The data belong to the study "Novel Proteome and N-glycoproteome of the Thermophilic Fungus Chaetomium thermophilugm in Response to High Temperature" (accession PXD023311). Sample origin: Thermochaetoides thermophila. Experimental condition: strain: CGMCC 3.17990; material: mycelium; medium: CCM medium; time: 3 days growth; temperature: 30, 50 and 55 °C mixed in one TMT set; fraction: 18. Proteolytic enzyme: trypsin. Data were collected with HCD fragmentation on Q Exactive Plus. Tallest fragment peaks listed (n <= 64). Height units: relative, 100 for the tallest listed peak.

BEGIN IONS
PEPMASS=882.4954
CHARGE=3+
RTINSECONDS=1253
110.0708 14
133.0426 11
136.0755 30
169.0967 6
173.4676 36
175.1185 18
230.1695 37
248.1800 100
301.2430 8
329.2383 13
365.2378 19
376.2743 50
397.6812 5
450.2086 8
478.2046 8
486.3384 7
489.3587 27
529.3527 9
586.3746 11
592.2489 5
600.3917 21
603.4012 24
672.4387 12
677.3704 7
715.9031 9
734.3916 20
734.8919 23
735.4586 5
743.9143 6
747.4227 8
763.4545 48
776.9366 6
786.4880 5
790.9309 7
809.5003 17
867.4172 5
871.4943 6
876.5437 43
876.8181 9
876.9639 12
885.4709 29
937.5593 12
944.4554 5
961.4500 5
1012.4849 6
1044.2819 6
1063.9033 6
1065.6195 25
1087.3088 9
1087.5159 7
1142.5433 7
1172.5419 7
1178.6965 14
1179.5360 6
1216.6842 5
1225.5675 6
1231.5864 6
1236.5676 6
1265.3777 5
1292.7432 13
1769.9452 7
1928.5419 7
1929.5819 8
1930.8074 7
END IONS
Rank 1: [TMT6plex]-VVTAYIPGEGHNIQQHSVVLVR 99%
Modifications: a TMT 6/10/11-plex tag on the N-terminus
Monoisotopic mass: 2644.4652 Da
Precursor error: -0.3 ppm
Matched intensity: 52%
Backbone bonds with an ion: 15 of 21
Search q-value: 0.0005
Protein match: 37S ribosomal protein S12-like protein (CTHT_0037120, G0S7Q0)
Fragment assignments:
b5+: 763.45
b6+: 876.54
tag ion: 230.17
imm(Y): 136.08
y16++: 885.47
y9+: 1065.62
b12++ M+1: 734.89
b4+: 600.39
b12++: 734.39
y1+: 175.12
y7+: 809.50
imm(H): 110.07
y10+: 1178.70
y11+: 1292.74
b1+: 329.24
y16-NH3++: 876.96
y8+: 937.56
y6+: 672.44
b3+: 529.35
p-NH3+++: 876.82
a1+: 301.24
internal-PGEGH: 478.20
y16+: 1769.95
y4+: 486.34
b11++: 677.37
b13++: 790.93
y13++: 743.91
a5+: 735.46
internal-PGEGHN: 592.25
b10+: 1216.68